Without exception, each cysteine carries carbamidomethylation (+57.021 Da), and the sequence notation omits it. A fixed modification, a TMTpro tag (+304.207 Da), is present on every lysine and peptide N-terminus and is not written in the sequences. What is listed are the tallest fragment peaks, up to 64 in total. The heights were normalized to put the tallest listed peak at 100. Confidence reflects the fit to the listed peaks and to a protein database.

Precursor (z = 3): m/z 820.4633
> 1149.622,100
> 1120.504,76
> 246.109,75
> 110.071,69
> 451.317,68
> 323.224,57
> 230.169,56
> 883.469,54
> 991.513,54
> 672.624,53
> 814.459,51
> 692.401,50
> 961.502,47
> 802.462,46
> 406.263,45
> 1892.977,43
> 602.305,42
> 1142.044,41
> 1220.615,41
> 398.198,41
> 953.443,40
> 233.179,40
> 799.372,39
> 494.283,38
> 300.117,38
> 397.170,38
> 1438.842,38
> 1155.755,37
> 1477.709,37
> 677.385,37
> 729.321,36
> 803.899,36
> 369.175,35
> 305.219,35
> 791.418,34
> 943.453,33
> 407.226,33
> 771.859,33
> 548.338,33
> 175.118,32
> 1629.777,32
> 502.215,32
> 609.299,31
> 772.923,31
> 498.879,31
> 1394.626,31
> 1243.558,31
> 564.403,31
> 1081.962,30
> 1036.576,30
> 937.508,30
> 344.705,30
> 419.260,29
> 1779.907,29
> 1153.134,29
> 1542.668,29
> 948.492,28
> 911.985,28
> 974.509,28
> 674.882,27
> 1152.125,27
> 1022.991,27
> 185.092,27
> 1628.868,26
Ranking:
#1 TAAENAEKVEDELK	99%
Formula: C88[13C]21H182N20[15N]6O36
Calculated mass: 2458.3737 Da
Precursor mass error: -2.3 ppm
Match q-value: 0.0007
Protein's organism: Homo sapiens
Observed mass: 2458.368 Da
Peak assignments:
> 1149.622,100 unassigned
> 1120.504,76 unassigned
> 246.109,75 unassigned
> 110.071,69 unassigned
> 451.317,68 y1
> 323.224,57 unassigned
> 230.169,56 unassigned
> 883.469,54 unassigned
> 991.513,54 b7
> 672.624,53 unassigned
> 814.459,51 parent-H2O^3+
> 692.401,50 unassigned
> 961.502,47 unassigned
> 802.462,46 unassigned
> 406.263,45 b1
> 1892.977,43 unassigned
> 602.305,42 unassigned
> 1142.044,41 unassigned
> 1220.615,41 unassigned
> 398.198,41 unassigned
> 953.443,40 unassigned
> 233.179,40 unassigned
> 799.372,39 unassigned
> 494.283,38 unassigned
> 300.117,38 unassigned
> 397.170,38 unassigned
> 1438.842,38 unassigned
> 1155.755,37 unassigned
> 1477.709,37 unassigned
> 677.385,37 b4
> 729.321,36 unassigned
> 803.899,36 unassigned
> 369.175,35 unassigned
> 305.219,35 unassigned
> 791.418,34 b5
> 943.453,33 unassigned
> 407.226,33 unassigned
> 771.859,33 unassigned
> 548.338,33 b3
> 175.118,32 unassigned
> 1629.777,32 unassigned
> 502.215,32 unassigned
> 609.299,31 unassigned
> 772.923,31 unassigned
> 498.879,31 unassigned
> 1394.626,31 unassigned
> 1243.558,31 unassigned
> 564.403,31 y2
> 1081.962,30 unassigned
> 1036.576,30 y6
> 937.508,30 y5
> 344.705,30 unassigned
> 419.260,29 unassigned
> 1779.907,29 unassigned
> 1153.134,29 unassigned
> 1542.668,29 unassigned
> 948.492,28 b12^2+
> 911.985,28 unassigned
> 974.509,28 unassigned
> 674.882,27 unassigned
> 1152.125,27 unassigned
> 1022.991,27 unassigned
> 185.092,27 unassigned
> 1628.868,26 unassigned

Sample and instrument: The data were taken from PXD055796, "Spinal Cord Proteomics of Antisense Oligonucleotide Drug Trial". Sampled organism(s): Homo sapiens. Conditions of this sample: run type: fraction series; material: spinal cord tissue; extract: high-pH reversed-phase peptide fraction; fraction: 54. The proteins were cleaved with trypsin. Which instrument and fragmentation? Orbitrap Astral and HCD.